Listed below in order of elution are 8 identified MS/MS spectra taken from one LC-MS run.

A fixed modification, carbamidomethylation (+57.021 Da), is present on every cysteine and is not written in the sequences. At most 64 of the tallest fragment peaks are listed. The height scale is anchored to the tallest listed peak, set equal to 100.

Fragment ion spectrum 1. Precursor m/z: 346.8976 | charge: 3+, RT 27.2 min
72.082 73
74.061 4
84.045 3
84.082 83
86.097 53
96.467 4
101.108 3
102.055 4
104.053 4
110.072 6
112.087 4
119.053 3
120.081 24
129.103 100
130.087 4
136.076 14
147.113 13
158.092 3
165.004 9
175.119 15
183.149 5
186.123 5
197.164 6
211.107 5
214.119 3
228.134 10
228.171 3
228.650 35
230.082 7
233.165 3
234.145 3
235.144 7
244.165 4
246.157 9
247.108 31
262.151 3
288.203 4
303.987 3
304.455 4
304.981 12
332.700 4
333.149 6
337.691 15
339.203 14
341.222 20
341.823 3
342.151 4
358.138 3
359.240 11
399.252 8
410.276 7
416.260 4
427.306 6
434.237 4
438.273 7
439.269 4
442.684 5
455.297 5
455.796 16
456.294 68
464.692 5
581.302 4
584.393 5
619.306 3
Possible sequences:
1. KLNVKPLAR | firm, 99%
Modified residues: none
Calculated monoisotopic mass: 1037.6709 Da
Bond coverage: 7 of 8
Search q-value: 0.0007
Neutral mass: 1037.671 Da
Peak annotations: Imm-K-NH3 (84.082) | Imm-V (72.082) | y4 (456.294) | Imm-L/I (86.097) | y4(2+) (228.650) | precursor-NH3(3+) (341.222) | y8(2+) (455.796) | y1 (175.119) | b3-NH3 (339.203) | y3 (359.240) | internal-LN (228.134) | y2 (246.157) | y7(2+) (399.252) | b4-NH3 (438.273) | internal-KPLA (410.276) | a4 (427.306) | internal-NV-CO (186.123) | y5 (584.393) | b4 (455.297) | Imm-R-NH3 (112.087) | y4-NH3 (439.269) | y1-NH3 (158.092) | a1 (101.108) | internal-NV (214.119) | internal-VK (228.171)

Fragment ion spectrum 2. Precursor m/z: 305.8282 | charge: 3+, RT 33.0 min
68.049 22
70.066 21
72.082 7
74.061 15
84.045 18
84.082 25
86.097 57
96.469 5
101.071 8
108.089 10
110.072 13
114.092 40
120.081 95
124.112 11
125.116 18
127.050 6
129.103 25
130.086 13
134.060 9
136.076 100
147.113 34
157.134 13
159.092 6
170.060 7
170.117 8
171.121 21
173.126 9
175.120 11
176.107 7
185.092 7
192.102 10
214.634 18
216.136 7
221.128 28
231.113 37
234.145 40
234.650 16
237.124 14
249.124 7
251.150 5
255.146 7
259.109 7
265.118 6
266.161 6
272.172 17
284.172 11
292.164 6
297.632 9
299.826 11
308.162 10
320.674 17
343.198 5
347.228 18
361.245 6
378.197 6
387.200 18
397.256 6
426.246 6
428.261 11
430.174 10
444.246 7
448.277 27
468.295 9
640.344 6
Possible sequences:
1. QFGDALHK | firm, 99%
Modified residues: none
Calculated monoisotopic mass: 914.4610 Da
Bond coverage: 6 of 7
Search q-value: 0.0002
Neutral mass: 914.463 Da
Peak annotations: Imm-F (120.081) | Imm-L/I (86.097) | y1 (147.113) | Imm-K-NH3 (84.082) | y1-H2O (129.103) | Imm-Q-NH3 (84.045) | y6(2+) (320.674) | y4(2+) (234.650) | y1(2+) (74.061) | y1-NH3 (130.086) | Imm-H (110.072) | y2 (284.172) | precursor-H2O(3+) (299.826) | b4-H2O (430.174) | y4 (468.295) | a1 (101.071) | b2-NH3 (259.109) | y3 (397.256) | y2-H2O (266.161) | y6 (640.344) | y5(2+) (292.164)

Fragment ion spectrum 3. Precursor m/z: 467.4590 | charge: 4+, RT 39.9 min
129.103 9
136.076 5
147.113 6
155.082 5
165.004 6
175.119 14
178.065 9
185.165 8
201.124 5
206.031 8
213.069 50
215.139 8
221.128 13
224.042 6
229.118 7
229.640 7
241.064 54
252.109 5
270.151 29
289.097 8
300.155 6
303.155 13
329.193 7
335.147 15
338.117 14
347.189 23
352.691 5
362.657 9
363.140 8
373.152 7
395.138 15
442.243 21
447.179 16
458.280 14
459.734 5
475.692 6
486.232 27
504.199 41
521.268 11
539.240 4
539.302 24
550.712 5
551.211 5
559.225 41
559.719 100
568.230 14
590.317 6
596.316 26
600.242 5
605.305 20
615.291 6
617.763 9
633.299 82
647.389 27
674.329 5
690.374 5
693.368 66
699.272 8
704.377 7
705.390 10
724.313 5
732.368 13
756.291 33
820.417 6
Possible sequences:
1. EREAFVQGGHGCGFCR | firm, 99%
Modified residues: only the fixed ones
Calculated monoisotopic mass: 1865.8050 Da
Bond coverage: 11 of 15
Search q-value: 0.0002
Neutral mass: 1865.807 Da
Peak annotations: y10-NH3(2+) (559.719) | b5 (633.299) | y9(2+) (504.199) | y6 (756.291) | b4 (486.232) | a5 (605.305) | y7(2+) (447.179) | y2 (335.147) | y10(2+) (568.230) | y1 (175.119) | b6 (732.368) | y11(2+) (617.763) | y5 (699.272) | a6 (704.377) | b5-H2O (615.291) | y8(2+) (475.692) | internal-GGH (252.109) | y4 (539.240)

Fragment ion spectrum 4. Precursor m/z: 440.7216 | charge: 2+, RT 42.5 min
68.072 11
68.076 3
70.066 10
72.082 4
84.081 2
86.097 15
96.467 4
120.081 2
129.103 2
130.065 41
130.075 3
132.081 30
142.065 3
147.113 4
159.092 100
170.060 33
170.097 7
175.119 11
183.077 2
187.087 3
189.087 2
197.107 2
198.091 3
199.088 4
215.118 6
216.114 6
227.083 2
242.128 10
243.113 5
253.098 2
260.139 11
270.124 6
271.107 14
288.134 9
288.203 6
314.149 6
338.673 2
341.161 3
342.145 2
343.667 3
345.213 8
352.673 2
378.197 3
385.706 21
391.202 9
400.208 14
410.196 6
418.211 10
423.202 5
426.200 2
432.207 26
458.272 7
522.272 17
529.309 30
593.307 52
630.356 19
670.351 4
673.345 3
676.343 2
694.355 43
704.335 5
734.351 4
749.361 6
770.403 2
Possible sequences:
1. WTASM[+15.9949]IR | firm, 99%
Modified residues: oxidation on M5
Calculated monoisotopic mass: 879.4273 Da
Bond coverage: 5 of 6
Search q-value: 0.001
Neutral mass: 879.429 Da
Peak annotations: Imm-W (159.092) | y5 (593.307) | y6 (694.355) | y5-CH4SO (529.309) | precursor-NH3(2+) (432.207) | y6-CH4SO (630.356) | y4 (522.272) | Imm-L/I (86.097) | y1 (175.119) | a2 (260.139) | y3-NH3 (418.211) | b2 (288.134) | y4-CH4SO (458.272) | b2-H2O (270.124) | y2 (288.203) | b3-H2O (341.161) | y6-H2O(2+) (338.673) | y6-H2O (676.343)

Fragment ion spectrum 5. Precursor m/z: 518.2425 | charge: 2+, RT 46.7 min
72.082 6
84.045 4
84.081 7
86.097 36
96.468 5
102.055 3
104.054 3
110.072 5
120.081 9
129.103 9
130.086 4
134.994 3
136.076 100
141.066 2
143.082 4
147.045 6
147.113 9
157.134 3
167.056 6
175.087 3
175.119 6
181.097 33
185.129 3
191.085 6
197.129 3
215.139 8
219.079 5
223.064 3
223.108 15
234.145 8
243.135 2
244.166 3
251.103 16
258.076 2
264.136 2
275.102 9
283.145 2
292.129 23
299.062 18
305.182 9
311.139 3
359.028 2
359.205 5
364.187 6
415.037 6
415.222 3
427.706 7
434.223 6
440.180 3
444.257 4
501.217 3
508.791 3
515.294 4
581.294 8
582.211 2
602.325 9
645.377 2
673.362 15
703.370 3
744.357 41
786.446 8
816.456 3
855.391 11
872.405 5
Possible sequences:
1. YQYFEASK | firm, 99%
Modified residues: none
Calculated monoisotopic mass: 1034.4709 Da
Bond coverage: 6 of 7
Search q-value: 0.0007
Neutral mass: 1034.470 Da
Peak annotations: Imm-Y (136.076) | y6 (744.357) | b2 (292.129) | y7-NH3 (855.391) | y1-H2O (129.103) | b2-NH3 (275.102) | y3 (305.182) | y1 (147.113) | Imm-F (120.081) | y2 (234.145) | y5 (581.294) | y7-H2O(2+) (427.706) | Imm-K-NH3 (84.081) | y4 (434.223) | y1-NH3 (130.086) | Imm-E-H2O (84.045) | internal-YFE (440.180) | internal-YF (311.139) | Imm-E (102.055) | internal-YF-CO (283.145) | a2 (264.136)

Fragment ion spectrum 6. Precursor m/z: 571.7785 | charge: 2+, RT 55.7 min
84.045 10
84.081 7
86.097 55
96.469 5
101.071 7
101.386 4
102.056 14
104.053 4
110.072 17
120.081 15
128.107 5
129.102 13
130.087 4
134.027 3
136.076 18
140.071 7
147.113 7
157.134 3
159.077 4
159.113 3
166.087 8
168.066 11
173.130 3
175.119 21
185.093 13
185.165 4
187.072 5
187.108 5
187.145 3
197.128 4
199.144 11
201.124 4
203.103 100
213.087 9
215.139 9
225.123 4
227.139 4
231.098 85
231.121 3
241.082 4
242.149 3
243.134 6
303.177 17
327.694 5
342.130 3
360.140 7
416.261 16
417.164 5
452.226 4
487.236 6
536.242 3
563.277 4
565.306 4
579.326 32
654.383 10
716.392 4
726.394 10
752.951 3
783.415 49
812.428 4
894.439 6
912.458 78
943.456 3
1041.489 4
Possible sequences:
1. TEEGFYIQR | firm, 99%
Modified residues: none
Calculated monoisotopic mass: 1141.5404 Da
Bond coverage: 7 of 8
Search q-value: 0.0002
Neutral mass: 1141.542 Da
Peak annotations: a2 (203.103) | b2 (231.098) | y7 (912.458) | Imm-L/I (86.097) | y6 (783.415) | y4 (579.326) | y1 (175.119) | Imm-Y (136.076) | y2 (303.177) | y3 (416.261) | Imm-F (120.081) | Imm-E (102.056) | y5 (726.394) | Imm-E-H2O (84.045) | b2-H2O (213.087) | Imm-Q (101.071) | b3 (360.140) | y7-H2O (894.439) | b4 (417.164) | internal-EG (187.072) | internal-EG-CO (159.077) | b3-H2O (342.130) | internal-IQ (242.149)

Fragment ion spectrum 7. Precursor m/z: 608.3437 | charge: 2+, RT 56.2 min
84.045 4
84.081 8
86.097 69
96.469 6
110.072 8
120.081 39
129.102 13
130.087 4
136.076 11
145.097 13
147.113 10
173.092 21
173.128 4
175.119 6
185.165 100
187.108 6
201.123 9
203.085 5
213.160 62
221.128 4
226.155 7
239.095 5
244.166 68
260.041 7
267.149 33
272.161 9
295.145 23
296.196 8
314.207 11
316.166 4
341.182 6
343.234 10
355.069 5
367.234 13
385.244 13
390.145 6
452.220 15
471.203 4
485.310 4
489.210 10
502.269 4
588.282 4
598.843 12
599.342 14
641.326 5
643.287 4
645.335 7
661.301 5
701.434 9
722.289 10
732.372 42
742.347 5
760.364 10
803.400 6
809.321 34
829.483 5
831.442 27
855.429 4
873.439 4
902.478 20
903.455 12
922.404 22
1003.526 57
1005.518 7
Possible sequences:
1. LVTAVSCAAVPK | firm, 99%
Modified residues: only the fixed ones
Calculated monoisotopic mass: 1214.6693 Da
Bond coverage: 9 of 11
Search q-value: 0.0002
Neutral mass: 1214.673 Da
Peak annotations: a2 (185.165) | Imm-L/I (86.097) | y2 (244.166) | b2 (213.160) | y10 (1003.526) | y7 (732.372) | y8 (831.442) | internal-TA (173.092) | y9 (902.478) | precursor-H2O(2+) (599.342) | b4 (385.244) | y1-H2O (129.102) | internal-TA-CO (145.097) | b4-H2O (367.234) | b3 (314.207) | y1 (147.113) | y3 (343.234) | internal-VT (201.123) | internal-VTA (272.161) | Imm-K-NH3 (84.081) | b3-H2O (296.196) | y2-H2O (226.155) | y6 (645.335) | internal-SCAA (390.145) | internal-VS (187.108) | y5 (485.310) | y1-NH3 (130.087) | y10(2+) (502.269) | internal-VT-CO (173.128)

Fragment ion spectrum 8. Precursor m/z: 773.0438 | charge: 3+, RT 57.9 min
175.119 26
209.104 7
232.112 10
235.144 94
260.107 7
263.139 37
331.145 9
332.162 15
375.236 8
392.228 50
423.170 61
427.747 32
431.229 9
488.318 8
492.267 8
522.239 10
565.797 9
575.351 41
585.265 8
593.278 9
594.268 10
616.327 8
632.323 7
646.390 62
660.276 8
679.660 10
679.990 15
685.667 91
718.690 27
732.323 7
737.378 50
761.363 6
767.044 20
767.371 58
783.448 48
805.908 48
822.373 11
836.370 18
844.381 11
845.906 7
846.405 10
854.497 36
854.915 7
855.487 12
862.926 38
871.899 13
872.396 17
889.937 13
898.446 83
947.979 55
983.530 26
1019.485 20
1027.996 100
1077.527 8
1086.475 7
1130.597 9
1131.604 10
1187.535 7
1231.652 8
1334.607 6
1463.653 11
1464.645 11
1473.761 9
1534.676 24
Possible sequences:
1. YVCVANHGGQTFEAHASLTVR | firm, 99%
Modified residues: only the fixed ones
Calculated monoisotopic mass: 2316.1069 Da
Bond coverage: 17 of 20
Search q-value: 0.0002
Neutral mass: 2316.110 Da
Peak annotations: y19(2+) (1027.996) | a2 (235.144) | y19(3+) (685.667) | y17(2+) (898.446) | y6 (646.390) | b3 (423.170) | precursor-NH3(3+) (767.371) | y18(2+) (947.979) | y14(2+) (737.378) | y7(2+) (392.228) | y7 (783.448) | y15(2+) (805.908) | y5 (575.351) | y16(2+) (862.926) | b2 (263.139) | y8(2+) (427.747) | y20(3+) (718.690) | y1 (175.119) | y9 (983.530) | b14 (1534.676) | y19-NH3(2+) (1019.485) | precursor-H2O(3+) (767.044) | b15(2+) (836.370) | b16(2+) 13C (872.396) | b16(2+) (871.899) | y17-NH3(2+) (889.937) | b7 (844.381) | b13 13C (1464.645) | b13 (1463.653) | y10 13C (1131.604) | internal-VC-CO (232.112) | b4 (522.239) | b11(2+) (594.268) | b5 (593.278) | y10 (1130.597) | y14 (1473.761) | y10(2+) (565.797) | internal-CVA (331.145) | y3 (375.236) | b11-H2O(2+) (585.265) | y11 (1231.652) | y11(2+) (616.327) | y4 (488.318) | y20(2+) (1077.527) | y9(2+) (492.267) | b10 (1086.475) | b13(2+) (732.323) | y18(3+) (632.323) | internal-AH (209.104) | b11 (1187.535) | internal-VC (260.107) | b12 (1334.607)

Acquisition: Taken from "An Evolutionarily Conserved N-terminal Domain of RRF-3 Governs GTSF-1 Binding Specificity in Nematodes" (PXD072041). Organisms in this study: Caenorhabditis briggsae and Pristionchus pacificus. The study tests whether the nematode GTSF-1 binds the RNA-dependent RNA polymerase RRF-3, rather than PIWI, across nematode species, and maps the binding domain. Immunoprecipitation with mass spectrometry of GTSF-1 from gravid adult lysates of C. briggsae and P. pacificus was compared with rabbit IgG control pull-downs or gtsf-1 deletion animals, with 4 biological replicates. Sample conditions: material: whole animals (gravid adults); genotype: wild type; treatment: IgG control (rabbit IgG); time: adult; extract: immunoprecipitation. The peptides come from proteins digested with trypsin. The instrument in this experiment was Q Exactive Plus; ions were fragmented by HCD.